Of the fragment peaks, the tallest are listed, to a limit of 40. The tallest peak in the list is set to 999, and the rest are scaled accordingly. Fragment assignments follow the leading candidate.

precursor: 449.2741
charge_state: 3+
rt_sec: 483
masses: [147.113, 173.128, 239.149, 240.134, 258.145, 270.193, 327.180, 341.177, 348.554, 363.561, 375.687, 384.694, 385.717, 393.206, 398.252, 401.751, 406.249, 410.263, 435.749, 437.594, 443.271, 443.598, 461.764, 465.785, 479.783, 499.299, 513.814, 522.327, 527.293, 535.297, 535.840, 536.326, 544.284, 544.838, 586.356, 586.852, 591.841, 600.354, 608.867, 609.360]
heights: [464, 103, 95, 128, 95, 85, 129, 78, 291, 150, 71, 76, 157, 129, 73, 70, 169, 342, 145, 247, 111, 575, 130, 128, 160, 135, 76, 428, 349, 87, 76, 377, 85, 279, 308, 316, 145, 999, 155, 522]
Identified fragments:
mz,ion
147.113,y1 +K
410.263,y6++
270.193,b2 +RL
398.252,b3 +Q
527.293,b4 +E
406.249,b6++ +KR
479.783,b7++ +F
536.326,b8++ +I
600.354,b9++ +Q
258.145,y2-NH3
401.751,y6-NH3++
586.356,y9-H2O++
591.841,b9-NH3++
499.299,a4
443.271,p-H2O+++
443.598,p-NH3+++
586.852,y9-H2O++ iso1
Candidate peptides:
- RLQEKRFIQK, 99%
Formula: C60H104N20O15
Calculated monoisotopic mass: 1344.7990 Da
Mass error: +1.1 ppm
Bond coverage: 7 of 9
Protein's organism: Homo sapiens
Neutral mass: 1344.800 Da
Residues the ladder does not order: R1-L2, K5-R6

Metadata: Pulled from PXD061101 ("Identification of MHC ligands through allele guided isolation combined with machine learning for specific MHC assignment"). This one is from Homo sapiens. The study tests how the acetonitrile concentration used to elute MHC class I ligands from C18 cartridges changes which ligands are recovered, including modified peptides and allele-specific ligands. Immunoprecipitated MHC eluates from one cell line lysate were split and eluted with 5%, 20%, 35%, 50% acetonitrile or a sequential mix. The data also support a new MHC class I ligand prediction algorithm. Conditions of this sample: strain: LP-1; material: cell line MHC class I immunopeptides; extract: 35% acetonitrile C18 elution. The spectra come from peptides that were not subjected to protease digestion. Acquired on Q Exactive with HCD.